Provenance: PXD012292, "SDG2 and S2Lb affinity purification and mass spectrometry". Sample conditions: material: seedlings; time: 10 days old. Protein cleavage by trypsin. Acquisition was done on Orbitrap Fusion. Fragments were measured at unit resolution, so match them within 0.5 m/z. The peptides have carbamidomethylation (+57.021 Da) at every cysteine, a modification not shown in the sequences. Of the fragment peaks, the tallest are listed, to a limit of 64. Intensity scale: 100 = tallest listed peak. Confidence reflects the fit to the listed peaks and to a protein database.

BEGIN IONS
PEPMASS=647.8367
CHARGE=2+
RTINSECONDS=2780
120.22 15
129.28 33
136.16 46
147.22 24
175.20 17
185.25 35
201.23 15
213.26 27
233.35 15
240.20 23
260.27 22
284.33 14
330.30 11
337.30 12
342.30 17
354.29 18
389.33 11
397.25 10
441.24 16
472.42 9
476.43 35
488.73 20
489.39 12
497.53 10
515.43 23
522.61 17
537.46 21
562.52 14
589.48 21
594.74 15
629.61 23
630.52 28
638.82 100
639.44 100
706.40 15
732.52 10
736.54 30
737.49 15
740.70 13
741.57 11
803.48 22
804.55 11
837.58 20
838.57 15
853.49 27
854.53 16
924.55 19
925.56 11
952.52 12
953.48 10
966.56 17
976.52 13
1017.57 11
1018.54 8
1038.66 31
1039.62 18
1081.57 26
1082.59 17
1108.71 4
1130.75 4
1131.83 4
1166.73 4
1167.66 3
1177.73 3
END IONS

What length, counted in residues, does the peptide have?
Residue count: 11.

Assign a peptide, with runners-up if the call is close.
QQNSTFLSELK
Confidence: 0.99

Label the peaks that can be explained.
parent-H2O^2+	638.82
y4	476.43
y1-H2O	129.28
y9	1038.66
y6	736.54
y1	147.22
b2-NH3	240.20
y2	260.27
y5	589.48
y7	837.58
y8	924.55
b3-NH3	354.29
y9 isotope	1039.62
b4-NH3	441.24
b6	706.40
immonium F	120.22
y6 isotope	737.49
y3	389.33
y8 isotope	925.56
b9-H2O	1017.57
y10	1166.73
b10-NH3	1131.83
b10-H2O	1130.75
y10 isotope	1167.66

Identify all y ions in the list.
y1, y2, y3, y4, y5, y6, y7, y8, y9 and y10.